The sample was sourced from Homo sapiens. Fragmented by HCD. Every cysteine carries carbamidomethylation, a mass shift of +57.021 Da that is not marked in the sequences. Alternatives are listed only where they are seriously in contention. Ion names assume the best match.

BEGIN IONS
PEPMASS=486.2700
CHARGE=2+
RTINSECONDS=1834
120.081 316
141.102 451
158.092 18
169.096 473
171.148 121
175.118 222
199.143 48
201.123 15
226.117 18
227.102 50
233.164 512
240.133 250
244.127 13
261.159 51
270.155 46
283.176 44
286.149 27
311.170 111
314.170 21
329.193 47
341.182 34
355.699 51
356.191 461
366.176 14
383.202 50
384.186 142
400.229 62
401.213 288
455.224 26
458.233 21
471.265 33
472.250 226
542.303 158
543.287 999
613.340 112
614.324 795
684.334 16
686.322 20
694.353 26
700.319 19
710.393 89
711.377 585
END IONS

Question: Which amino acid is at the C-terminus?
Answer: Arginine, symbol R.

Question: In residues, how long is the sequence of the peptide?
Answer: Length: 9 residues.

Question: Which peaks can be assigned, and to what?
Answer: 175.118: y1, 401.213: y3, 472.250: y4, 543.287: y5, 614.324: y6, 711.377: y7, 356.191: y7++, 261.159: b2, 158.092: y1-NH3, 286.149: y2-H2O, 383.202: y3-H2O, 384.186: y3-NH3, 455.224: y4-NH3, 694.353: y7-NH3, 233.164: a2, 141.102: PA-CO internal, 169.096: PA internal, 227.102: PQ[Deamidated] internal, 240.133: PAA internal, 311.170: PAAA internal, 120.081: Imm-F

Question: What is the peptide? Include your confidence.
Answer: FIPAAAPQ[Deamidated]R (prob. 90%)

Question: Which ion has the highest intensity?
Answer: m/z 543.287 is due to y5, that is, the last 5 residues (AAPQR), charge 1+.